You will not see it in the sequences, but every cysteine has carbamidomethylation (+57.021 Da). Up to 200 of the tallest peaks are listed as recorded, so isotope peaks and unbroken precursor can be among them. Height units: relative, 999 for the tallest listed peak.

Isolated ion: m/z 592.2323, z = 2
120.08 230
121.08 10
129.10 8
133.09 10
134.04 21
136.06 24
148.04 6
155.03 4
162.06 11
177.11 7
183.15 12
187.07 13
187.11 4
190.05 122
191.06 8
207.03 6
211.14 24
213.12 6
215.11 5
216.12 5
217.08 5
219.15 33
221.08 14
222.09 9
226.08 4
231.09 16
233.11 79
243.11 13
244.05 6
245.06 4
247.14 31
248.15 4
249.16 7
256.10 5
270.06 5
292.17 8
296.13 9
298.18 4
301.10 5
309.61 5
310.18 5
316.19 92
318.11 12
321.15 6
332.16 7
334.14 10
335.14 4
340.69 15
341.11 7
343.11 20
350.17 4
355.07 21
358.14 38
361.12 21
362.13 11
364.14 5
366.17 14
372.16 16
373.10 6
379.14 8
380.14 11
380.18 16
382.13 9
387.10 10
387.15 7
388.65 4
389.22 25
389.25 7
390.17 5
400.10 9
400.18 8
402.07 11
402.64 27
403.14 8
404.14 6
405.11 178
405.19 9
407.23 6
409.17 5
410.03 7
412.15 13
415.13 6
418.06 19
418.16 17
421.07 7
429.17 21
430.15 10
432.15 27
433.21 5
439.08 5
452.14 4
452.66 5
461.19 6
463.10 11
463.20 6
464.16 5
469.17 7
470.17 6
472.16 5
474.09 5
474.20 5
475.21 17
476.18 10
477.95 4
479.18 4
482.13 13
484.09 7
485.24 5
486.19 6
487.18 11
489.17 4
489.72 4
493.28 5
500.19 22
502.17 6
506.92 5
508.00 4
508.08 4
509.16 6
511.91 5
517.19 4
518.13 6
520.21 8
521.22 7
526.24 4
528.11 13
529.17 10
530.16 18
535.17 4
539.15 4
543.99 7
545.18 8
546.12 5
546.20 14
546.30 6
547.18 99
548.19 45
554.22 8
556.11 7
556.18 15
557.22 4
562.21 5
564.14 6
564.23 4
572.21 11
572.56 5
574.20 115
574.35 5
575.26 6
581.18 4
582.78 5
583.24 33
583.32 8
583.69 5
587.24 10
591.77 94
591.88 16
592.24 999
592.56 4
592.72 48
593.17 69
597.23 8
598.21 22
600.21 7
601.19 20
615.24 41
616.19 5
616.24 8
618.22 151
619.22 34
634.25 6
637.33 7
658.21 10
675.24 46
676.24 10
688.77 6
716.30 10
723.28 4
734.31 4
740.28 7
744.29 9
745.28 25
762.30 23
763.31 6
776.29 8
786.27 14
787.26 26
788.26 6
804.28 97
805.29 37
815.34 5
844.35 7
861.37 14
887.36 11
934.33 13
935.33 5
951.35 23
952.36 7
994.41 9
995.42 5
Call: [+42.0106]-M[+15.9949]QNDAGEFVD
Assignment confidence: very high, 99%
Elemental formula: C48H70N12O21S
Intensity explained: 33%
Bonds covered: 9 of 9
Taxon: Homo sapiens
Fragment ions: {"134.04": "y1", "233.11": "y2", "380.18": "y3", "994.41": "y9", "190.05": "b1", "318.11": "b2", "432.15": "b3", "547.18": "b4", "618.22": "b5", "675.24": "b6", "804.28": "b7", "951.35": "b8", "415.13": "b3-NH3", "529.17": "b4-H2O", "530.16": "b4-NH3", "554.22": "b5-CH4SO", "600.21": "b5-H2O", "601.19": "b5-NH3", "658.21": "b6-NH3", "740.28": "b7-CH4SO", "786.27": "b7-H2O", "787.26": "b7-NH3", "887.36": "b8-CH4SO", "934.33": "b8-NH3", "162.06": "a1", "776.29": "a7", "187.07": "int DA", "215.11": "int QN-CO", "219.15": "int FV-CO", "243.11": "int QN", "247.14": "int FV", "334.14": "int GEF", "358.14": "int QND", "429.17": "int QNDA", "433.21": "int GEFV", "120.08": "Imm-F", "121.08": "Imm-F M+1", "191.06": "b1 M+1", "248.15": "int FV M+1", "335.14": "int GEF M+1", "548.19": "b4 M+1", "619.22": "b5 M+1", "676.24": "b6 M+1", "788.26": "b7-NH3 M+1", "805.29": "b7 M+1", "935.33": "b8-NH3 M+1", "952.36": "b8 M+1", "995.42": "y9 M+1"}

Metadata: Sample species: Homo sapiens. Sample conditions: strain: A375; material: melanoma cells; extract: MHC class I immunopeptides (mild acid elution); method: Orbitrap Astral, data dependent acquisition. The peptides under study were measured in the absence of a protease digestion step. Dissociation method: HCD.